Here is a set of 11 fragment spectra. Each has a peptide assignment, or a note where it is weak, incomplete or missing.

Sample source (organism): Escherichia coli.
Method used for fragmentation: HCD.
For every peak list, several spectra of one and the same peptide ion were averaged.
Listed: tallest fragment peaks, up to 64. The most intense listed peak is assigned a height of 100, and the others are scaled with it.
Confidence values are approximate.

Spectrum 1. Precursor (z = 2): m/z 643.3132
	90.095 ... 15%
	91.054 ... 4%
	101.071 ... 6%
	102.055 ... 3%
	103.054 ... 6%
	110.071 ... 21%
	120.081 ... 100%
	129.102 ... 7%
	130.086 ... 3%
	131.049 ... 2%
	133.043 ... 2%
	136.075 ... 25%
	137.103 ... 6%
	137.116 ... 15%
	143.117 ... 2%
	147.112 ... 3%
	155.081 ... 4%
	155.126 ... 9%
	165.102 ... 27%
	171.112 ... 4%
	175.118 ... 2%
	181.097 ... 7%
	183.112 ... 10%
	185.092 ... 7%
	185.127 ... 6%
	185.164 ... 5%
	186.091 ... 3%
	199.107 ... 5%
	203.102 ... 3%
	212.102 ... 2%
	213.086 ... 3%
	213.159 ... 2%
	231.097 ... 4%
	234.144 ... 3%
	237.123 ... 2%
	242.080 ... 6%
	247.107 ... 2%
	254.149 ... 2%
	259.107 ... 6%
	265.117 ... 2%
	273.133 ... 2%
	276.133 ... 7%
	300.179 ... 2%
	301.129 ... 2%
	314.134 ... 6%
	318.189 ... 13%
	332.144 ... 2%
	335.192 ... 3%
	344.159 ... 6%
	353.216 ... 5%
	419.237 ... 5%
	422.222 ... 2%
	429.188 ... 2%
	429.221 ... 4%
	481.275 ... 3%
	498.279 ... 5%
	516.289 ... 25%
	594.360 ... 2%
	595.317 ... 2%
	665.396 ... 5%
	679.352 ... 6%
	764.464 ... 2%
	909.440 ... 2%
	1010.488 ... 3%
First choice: FQTTEYPTYK[Label:13C(6)15N(2)] (0.99)
Peak labels: y1 at 155.126 | y2 at 318.189 | y3 at 419.237 | y4 at 516.289 | y5 at 679.352 | y7 at 909.440 | y8 at 1010.488 | b2 at 276.133 | y1-H2O at 137.116 | y2-H2O at 300.179 | y4-H2O at 498.279 | b2-NH3 at 259.107 | int. PT-CO at 171.112 | int. PT-H2O at 181.097 | int. TT-H2O at 185.092 | int. PT at 199.107 | int. TT at 203.102 | int. TE-H2O at 213.086 | int. TE at 231.097 | int. TY-CO at 237.123 | int. TY-H2O at 247.107 | int. TY at 265.117 | int. TTE-H2O at 314.134 | int. TTE at 332.144 | imm(Q) at 101.071 | imm(E) at 102.055 | imm(F) at 120.081 | imm(Y) at 136.075

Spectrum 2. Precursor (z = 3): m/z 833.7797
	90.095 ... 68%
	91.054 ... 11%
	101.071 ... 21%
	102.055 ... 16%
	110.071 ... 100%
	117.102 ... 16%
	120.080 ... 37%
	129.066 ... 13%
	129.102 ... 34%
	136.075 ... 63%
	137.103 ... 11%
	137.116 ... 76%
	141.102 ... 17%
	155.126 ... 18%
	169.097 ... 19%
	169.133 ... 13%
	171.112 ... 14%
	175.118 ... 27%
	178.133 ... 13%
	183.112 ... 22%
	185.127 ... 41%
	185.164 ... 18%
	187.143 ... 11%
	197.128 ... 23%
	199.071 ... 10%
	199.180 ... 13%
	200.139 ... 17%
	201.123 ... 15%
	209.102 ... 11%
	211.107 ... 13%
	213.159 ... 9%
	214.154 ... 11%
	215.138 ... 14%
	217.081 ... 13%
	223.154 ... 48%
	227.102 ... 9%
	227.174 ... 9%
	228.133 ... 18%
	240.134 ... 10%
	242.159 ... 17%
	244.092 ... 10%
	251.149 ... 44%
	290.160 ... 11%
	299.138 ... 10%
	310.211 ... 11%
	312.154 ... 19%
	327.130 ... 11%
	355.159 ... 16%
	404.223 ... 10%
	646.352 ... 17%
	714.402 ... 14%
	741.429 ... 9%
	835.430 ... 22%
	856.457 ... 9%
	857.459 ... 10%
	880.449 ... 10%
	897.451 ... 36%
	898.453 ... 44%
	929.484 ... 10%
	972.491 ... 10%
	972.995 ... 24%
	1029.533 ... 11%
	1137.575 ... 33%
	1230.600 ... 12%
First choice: HLGVEASLKPTK[Label:13C(6)15N(2)]WDGMLASLDSK[Label:13C(6)15N(2)] (0.90)
Peak labels: y1 at 155.126 | y2 at 242.159 | y7 at 741.429 | y9 at 929.484 | y11 at 1230.600 | b2 at 251.149 | b8^2+ at 404.223 | y1-H2O at 137.116 | b3-H2O at 290.160 | a2 at 223.154 | imm(E) at 102.055 | imm(H) at 110.071

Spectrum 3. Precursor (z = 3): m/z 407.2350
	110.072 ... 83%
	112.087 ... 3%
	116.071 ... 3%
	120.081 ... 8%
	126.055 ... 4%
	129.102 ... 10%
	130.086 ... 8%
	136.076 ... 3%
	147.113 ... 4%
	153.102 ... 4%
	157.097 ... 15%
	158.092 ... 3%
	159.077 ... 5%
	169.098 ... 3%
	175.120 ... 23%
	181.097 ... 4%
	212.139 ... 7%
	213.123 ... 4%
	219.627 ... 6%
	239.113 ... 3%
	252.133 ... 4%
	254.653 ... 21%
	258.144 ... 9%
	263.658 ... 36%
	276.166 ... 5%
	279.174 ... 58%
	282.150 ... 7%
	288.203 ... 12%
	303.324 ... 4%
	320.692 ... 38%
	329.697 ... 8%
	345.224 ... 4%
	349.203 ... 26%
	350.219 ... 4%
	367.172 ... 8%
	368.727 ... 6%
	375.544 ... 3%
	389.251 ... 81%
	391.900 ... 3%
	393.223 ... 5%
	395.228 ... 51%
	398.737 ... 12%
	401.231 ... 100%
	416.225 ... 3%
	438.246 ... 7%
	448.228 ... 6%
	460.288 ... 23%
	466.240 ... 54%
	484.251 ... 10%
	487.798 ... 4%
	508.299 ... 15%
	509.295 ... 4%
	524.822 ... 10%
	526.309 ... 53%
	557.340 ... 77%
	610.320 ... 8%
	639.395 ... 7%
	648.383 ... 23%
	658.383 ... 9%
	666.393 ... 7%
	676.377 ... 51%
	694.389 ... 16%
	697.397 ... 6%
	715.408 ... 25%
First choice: [Acetyl]-EGRVPLHTLR (0.99)
Peak labels: y1 at 175.120 | y2 at 288.203 | y3 at 389.251 | y4 at 526.309 | y4^2+ at 263.658 | y5 at 639.395 | y6^2+ at 368.727 | y7^3+ at 279.174 | y9^2+ at 524.822 | y9^3+ at 350.219 | b4 at 484.251 | b6 at 694.389 | b7^2+ at 416.225 | y1-NH3 at 158.092 | y4-H2O at 508.299 | y4-H2O^2+ at 254.653 | y8-NH3^2+ at 487.798 | b3-H2O at 367.172 | b4-H2O at 466.240 | b5-H2O^2+ at 282.150 | b6-H2O at 676.377 | a6 at 666.393 | prec-H2O^3+ at 401.231 | int. HT at 239.113 | imm(H) at 110.072 | imm(R-NH3) at 112.087 | y4-H2O isotope at 509.295

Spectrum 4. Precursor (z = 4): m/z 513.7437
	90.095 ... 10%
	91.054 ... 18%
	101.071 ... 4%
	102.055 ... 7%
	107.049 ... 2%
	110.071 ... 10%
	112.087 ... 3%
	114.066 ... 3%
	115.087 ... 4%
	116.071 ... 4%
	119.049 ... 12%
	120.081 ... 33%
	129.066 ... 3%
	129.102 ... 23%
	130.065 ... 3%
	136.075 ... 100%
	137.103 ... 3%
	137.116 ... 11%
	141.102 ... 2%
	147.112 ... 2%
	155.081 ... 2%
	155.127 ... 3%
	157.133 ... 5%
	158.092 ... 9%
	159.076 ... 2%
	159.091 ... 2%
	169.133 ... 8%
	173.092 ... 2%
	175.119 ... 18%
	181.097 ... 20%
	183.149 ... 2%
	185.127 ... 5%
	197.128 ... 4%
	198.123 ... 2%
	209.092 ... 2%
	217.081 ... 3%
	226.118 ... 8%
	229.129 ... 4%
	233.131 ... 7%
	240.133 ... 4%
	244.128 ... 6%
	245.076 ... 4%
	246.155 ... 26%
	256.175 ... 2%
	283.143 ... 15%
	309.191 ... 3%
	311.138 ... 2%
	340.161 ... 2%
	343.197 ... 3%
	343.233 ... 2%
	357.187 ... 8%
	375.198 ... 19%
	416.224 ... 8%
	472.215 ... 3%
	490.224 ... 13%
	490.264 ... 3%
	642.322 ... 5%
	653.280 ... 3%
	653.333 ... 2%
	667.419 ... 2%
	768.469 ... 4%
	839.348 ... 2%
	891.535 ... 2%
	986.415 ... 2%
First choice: YFDKVPM[Carbamidomethyl]KFADYDEAR (0.55); YFDKVPMK[Carbamidomethyl]FADYDEAR (0.35); YFDK[Carbamidomethyl]VPMKFADYDEAR (0.05)
Too few site-determining ions to place the modification firmly.
Peak labels (best match): y1 at 175.119 | y2 at 246.155 | y3 at 375.198 | y4 at 490.224 | y7 at 839.348 | y8 at 986.415 | b2 at 311.138 | b5 at 653.333 | y1-NH3 at 158.092 | y2-NH3 at 229.129 | y3-H2O at 357.187 | y4-H2O at 472.215 | a2 at 283.143 | int. VP-CO at 169.133 | int. VP at 197.128 | int. DE-CO at 217.081 | int. DK at 244.128 | int. DE at 245.076 | int. DKV at 343.197 | int. FDKV at 490.264 | imm(E) at 102.055 | imm(R-NH3) at 112.087 | imm(F) at 120.081 | imm(Y) at 136.075

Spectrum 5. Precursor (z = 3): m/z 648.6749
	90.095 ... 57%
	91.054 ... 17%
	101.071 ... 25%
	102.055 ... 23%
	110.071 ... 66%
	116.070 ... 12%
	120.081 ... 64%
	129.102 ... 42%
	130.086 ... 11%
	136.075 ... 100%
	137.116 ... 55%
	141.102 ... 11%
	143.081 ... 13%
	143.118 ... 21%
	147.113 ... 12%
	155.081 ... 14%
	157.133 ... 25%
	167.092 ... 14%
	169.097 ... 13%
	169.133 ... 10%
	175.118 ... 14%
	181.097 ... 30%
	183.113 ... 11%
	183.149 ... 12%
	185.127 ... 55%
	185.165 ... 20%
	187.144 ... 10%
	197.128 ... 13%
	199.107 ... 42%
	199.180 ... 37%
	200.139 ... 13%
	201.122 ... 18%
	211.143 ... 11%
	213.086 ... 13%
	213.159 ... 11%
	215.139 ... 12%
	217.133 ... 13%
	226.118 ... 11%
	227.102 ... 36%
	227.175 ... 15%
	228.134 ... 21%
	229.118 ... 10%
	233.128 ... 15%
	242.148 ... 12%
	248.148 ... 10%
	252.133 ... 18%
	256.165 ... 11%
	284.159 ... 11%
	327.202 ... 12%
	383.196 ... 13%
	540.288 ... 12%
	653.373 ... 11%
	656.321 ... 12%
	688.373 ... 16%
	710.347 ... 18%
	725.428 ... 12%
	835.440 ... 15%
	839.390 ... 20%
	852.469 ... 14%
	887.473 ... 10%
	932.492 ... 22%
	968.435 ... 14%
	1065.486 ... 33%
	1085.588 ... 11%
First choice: LIAAAPTAVAPEESGFYAR[Label:13C(6)15N(4)] (0.90)
Peak labels: y1 at 185.127 | y2 at 256.165 | y6 at 710.347 | y7 at 839.390 | y8 at 968.435 | y9 at 1065.486 | b2 at 227.175 | a2 at 199.180 | int. AVA at 242.148 | int. IAAA at 327.202 | imm(E) at 102.055 | imm(F) at 120.081 | imm(Y) at 136.075

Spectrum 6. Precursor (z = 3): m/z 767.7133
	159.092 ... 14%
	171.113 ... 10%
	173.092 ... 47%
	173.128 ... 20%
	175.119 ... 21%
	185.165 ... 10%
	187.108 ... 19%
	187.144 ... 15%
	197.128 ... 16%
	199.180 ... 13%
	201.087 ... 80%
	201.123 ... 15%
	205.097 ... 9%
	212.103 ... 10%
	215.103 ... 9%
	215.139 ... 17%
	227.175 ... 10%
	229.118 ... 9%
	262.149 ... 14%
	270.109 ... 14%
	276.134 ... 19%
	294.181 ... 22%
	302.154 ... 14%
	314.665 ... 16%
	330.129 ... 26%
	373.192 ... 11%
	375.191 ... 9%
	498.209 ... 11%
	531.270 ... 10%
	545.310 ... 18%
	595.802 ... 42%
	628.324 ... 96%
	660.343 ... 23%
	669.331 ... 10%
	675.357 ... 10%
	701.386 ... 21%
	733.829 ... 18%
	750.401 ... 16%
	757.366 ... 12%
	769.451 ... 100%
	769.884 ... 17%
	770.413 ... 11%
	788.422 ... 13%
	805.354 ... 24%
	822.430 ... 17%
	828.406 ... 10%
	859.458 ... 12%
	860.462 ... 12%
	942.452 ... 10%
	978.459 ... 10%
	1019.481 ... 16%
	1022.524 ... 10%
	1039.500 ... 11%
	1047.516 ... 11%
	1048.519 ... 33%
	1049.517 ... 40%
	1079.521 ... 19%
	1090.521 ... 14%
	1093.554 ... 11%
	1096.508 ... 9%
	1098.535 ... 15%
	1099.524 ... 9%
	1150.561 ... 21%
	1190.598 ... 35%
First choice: YPPQSPMPLTVAC[Carbamidomethyl]ASPELASGK (0.60)
Peak labels: y7 at 701.386 | y8 at 788.422 | y9 at 859.458 | y10 at 1019.481 | y11 at 1090.521 | y2-NH3 at 187.108 | y4-NH3^2+ at 173.092 | y8-H2O at 770.413 | y9 isotope at 860.462

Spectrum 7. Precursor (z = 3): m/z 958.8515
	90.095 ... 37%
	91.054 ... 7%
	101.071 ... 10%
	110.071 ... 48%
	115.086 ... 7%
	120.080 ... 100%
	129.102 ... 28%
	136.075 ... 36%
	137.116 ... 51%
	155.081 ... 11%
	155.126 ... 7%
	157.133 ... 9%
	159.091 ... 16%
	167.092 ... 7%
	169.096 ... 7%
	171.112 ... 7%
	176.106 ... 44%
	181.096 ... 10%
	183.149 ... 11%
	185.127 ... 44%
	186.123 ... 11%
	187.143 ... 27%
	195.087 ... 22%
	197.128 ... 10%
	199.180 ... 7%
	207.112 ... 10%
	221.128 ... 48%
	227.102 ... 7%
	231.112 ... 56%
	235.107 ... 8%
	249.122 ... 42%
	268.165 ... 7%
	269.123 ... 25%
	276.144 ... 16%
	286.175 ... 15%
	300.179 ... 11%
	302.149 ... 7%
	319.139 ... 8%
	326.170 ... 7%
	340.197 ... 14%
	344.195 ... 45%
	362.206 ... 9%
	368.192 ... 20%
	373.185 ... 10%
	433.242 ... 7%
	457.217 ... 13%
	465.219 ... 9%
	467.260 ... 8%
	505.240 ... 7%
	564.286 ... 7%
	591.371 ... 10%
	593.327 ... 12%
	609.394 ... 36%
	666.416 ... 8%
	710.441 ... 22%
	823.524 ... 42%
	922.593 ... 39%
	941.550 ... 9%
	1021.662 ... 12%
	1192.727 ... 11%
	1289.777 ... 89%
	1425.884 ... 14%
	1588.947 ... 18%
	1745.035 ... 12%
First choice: FTIAASFGNVHGVYK[Deamidated]PGN[Deamidated]VVLTPTILR[Deamidated] (0.30); FTIAASFGN[Deamidated]VHGVYK[Deamidated]PGNVVLTPTILR[Deamidated] (0.25)
Too few site-determining ions to place the modification firmly.
Peak labels (best match): y1 at 176.106 | b2 at 249.122 | b3 at 362.206 | b4 at 433.242 | b2-H2O at 231.112 | b3-H2O at 344.195 | b11-H2O^2+ at 564.286 | a2 at 221.128 | int. TIA-H2O at 268.165 | int. TIA at 286.175 | int. FGN at 319.139 | int. HGVY at 457.217 | imm(H) at 110.071 | imm(F) at 120.080 | imm(Y) at 136.075

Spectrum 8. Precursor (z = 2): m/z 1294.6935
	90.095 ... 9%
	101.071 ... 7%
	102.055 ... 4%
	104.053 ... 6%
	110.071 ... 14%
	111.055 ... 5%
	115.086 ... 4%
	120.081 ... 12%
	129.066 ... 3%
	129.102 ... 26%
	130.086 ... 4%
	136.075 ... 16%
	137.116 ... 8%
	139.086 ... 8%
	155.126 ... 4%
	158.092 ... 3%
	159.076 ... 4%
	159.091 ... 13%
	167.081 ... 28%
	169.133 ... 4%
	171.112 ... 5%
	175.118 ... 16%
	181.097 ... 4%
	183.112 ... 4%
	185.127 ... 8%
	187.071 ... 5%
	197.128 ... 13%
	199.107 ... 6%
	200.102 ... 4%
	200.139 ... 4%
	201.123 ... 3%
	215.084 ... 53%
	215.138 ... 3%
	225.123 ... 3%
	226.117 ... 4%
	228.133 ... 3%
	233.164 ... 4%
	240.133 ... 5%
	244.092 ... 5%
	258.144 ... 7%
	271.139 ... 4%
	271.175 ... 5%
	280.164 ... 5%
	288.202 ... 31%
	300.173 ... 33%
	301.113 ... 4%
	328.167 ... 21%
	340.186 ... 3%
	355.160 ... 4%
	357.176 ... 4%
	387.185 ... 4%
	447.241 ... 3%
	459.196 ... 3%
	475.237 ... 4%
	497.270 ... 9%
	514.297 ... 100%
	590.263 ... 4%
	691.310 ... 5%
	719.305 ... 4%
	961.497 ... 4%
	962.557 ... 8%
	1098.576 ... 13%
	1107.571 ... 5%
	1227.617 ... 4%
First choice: ALAVK[Label:13C(6)15N(2)]PK[Label:13C(6)15N(2)]MMLFDEPTSALDPELR (0.90)
Peak labels: y1 at 175.118 | y2 at 288.202 | y4 at 514.297 | y10 at 1098.576 | y11 at 1227.617 | b2 at 185.127 | y1-NH3 at 158.092 | y2-NH3 at 271.175 | y4-NH3 at 497.270 | int. PEL at 340.186 | int. PTSA at 357.176 | int. SALD at 387.185 | imm(E) at 102.055 | imm(M) at 104.053 | imm(F) at 120.081

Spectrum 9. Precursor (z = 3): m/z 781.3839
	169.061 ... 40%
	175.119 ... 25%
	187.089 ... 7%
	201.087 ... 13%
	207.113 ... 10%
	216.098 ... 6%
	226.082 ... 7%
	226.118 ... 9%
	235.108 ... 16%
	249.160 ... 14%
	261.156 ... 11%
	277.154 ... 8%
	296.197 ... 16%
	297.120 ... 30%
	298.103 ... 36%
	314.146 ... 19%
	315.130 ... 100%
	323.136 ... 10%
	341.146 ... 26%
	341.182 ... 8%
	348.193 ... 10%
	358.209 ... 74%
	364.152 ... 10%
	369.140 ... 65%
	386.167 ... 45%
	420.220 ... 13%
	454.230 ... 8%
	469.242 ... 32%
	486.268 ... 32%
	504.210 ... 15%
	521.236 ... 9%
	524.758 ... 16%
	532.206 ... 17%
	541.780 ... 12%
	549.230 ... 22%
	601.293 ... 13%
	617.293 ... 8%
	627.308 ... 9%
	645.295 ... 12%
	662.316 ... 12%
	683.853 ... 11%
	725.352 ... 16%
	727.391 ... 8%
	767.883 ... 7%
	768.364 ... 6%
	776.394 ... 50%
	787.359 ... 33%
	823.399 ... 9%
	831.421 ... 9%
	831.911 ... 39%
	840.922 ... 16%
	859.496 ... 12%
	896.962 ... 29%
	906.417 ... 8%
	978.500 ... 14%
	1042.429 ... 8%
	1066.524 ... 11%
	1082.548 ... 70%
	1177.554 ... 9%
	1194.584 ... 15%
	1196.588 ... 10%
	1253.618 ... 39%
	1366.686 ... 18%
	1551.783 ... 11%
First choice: ANEAYLQGQLGNPK[Propionamide]GEDQPNK (0.90)
Peak labels: y2 at 261.156 | y3 at 358.209 | y4 at 486.268 | y5 at 601.293 | y7 at 787.359 | y15^2+ at 840.922 | b3 at 315.130 | b4 at 386.167 | b5 at 549.230 | b6 at 662.316 | y3-NH3 at 341.182 | y4-NH3 at 469.242 | y9-NH3 at 1066.524 | y14-H2O^2+ at 767.883 | y15-H2O^2+ at 831.911 | b2-NH3 at 169.061 | b3-H2O at 297.120 | b3-NH3 at 298.103 | b4-NH3 at 369.140 | b5-NH3 at 532.206 | b6-NH3 at 645.295 | a5 at 521.236 | int. EA at 201.087 | int. AY-CO at 207.113 | int. QP at 226.118 | int. AY at 235.108 | int. YL-CO at 249.160 | int. YL at 277.154 | int. QGQ at 314.146 | int. DQP at 341.146 | int. AYL at 348.193 | int. EAY at 364.152

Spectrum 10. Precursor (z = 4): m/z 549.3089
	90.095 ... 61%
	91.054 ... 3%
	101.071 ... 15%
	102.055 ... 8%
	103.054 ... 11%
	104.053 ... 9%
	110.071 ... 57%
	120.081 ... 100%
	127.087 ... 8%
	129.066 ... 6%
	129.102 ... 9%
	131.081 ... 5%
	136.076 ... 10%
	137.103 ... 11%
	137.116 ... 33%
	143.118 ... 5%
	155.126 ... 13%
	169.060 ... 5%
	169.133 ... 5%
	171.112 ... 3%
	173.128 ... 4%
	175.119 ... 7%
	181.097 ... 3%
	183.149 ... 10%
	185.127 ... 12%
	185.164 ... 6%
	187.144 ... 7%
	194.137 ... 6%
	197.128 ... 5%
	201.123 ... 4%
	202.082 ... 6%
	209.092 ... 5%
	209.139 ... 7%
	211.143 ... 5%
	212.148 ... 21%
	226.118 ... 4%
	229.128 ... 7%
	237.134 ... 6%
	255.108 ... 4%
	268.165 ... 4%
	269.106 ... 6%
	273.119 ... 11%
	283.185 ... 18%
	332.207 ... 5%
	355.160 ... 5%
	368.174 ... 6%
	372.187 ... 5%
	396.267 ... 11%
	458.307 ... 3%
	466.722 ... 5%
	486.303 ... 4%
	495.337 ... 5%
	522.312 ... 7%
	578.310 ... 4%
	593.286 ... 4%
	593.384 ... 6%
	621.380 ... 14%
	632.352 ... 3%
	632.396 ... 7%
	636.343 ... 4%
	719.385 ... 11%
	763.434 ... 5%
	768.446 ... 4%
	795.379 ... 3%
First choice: K[Label:13C(6)15N(2)]LNSAVFPGGQGGPLMHVIAGK[Label:13C(6)15N(2)] (0.90)
Peak labels: y1 at 155.126 | y2 at 212.148 | y3 at 283.185 | y4 at 396.267 | y5 at 495.337 | y6 at 632.396 | y7 at 763.434 | b5 at 522.312 | b6 at 621.380 | b7 at 768.446 | y1-H2O at 137.116 | y2-H2O at 194.137 | a6 at 593.384 | int. AG at 129.066 | int. AV-CO at 143.118 | int. AV at 171.112 | int. PL-CO at 183.149 | int. IA at 185.127 | int. NS at 202.082 | int. HV-CO at 209.139 | int. PL at 211.143 | int. HV at 237.134 | int. NSA-H2O at 255.108 | int. GPL at 268.165 | int. MH at 269.106 | int. NSA at 273.119 | int. MHV at 368.174 | int. NSAV at 372.187 | int. PLMHV at 578.310 | imm(Q) at 101.071 | imm(M) at 104.053 | imm(H) at 110.071 | imm(F) at 120.081

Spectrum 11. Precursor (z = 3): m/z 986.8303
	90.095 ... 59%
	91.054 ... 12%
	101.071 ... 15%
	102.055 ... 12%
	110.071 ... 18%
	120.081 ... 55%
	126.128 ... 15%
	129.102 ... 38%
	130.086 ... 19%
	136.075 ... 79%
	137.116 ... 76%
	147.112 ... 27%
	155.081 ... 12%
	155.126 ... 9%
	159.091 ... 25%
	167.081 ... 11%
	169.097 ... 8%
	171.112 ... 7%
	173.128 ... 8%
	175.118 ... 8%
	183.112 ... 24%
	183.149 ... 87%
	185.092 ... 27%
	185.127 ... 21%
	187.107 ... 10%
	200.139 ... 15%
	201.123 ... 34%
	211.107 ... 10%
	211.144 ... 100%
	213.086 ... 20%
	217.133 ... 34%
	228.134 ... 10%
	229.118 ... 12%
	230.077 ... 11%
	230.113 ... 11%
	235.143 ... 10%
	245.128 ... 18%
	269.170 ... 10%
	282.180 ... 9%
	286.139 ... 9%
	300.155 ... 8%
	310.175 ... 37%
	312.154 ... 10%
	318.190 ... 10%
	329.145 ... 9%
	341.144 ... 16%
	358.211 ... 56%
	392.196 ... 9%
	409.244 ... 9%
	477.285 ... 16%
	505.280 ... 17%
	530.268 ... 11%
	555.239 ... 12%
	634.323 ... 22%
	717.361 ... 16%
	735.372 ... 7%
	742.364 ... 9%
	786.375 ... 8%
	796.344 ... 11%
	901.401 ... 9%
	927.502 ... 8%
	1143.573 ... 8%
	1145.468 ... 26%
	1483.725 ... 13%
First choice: GKDLGVWGDQDLVKYVDVGATYYFNK[Label:13C(6)15N(2)] (0.60)
Peak labels: y1 at 155.126 | y2 at 269.170 | y5 at 742.364 | y1-H2O at 137.116 | b2-NH3 at 169.097 | b12-NH3^2+ at 634.323 | imm(Q) at 101.071 | imm(F) at 120.081 | imm(Y) at 136.075 | imm(W) at 159.091